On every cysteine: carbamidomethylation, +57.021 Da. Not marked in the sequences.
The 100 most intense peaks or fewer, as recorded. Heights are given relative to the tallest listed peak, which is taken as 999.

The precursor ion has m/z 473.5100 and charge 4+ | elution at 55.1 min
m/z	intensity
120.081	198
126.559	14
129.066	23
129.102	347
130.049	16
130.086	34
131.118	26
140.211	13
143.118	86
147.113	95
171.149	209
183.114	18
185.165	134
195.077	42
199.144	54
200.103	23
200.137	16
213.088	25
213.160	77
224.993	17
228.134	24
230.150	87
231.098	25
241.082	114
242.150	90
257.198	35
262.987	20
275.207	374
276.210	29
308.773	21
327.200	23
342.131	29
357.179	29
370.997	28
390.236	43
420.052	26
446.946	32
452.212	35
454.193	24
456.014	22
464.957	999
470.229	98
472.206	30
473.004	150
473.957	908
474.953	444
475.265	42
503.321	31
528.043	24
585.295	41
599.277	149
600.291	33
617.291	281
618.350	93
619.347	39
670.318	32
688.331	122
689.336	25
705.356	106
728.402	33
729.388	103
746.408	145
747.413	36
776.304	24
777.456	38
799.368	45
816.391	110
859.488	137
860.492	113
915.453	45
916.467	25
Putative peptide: EETKFAQVVLQDLDKK
Chance of being right: 0.90
Modifications: none
Chemical formula: C84H139N21O28
Calculated monoisotopic mass: 1890.0098 Da
Error: +0.6 ppm
Share of listed intensity explained: 40%
Bonds covered: 7 of 15
Protein match: Heat shock 70 kDa protein 14 (HSPA14, Q0VDF9)
Residues: 454-469
Measured neutral mass: 1890.011 Da
Order not fixed by the main ion series: E1-V9
Assignments: 120.081 is imm F; 129.102 is y1-H2O; 130.086 is y1-NH3; 147.113 is y1; 231.098 is a2; 241.082 is b2-H2O; 257.198 is y2-H2O; 275.207 is y2; 276.210 is y2 isotope; 342.131 is b3-H2O; 357.179 is int(LQD); 390.236 is y3; 470.229 is b4-H2O; 472.206 is int(QDLD); 475.265 is int(KFAQ); 503.321 is y4; 617.291 is b5-H2O; 618.350 is y5; 619.347 is y5 isotope; 688.331 is b6-H2O; 689.336 is b6-H2O isotope; 728.402 is y6-H2O; 729.388 is y6-NH3; 746.408 is y6; 747.413 is y6 isotope; 816.391 is b7-H2O; 859.488 is y7; 860.492 is y7 isotope; 915.453 is b8-H2O

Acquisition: The sample was prepared from Homo sapiens. The sample was digested using trypsin. Peptide fragmentation: HCD.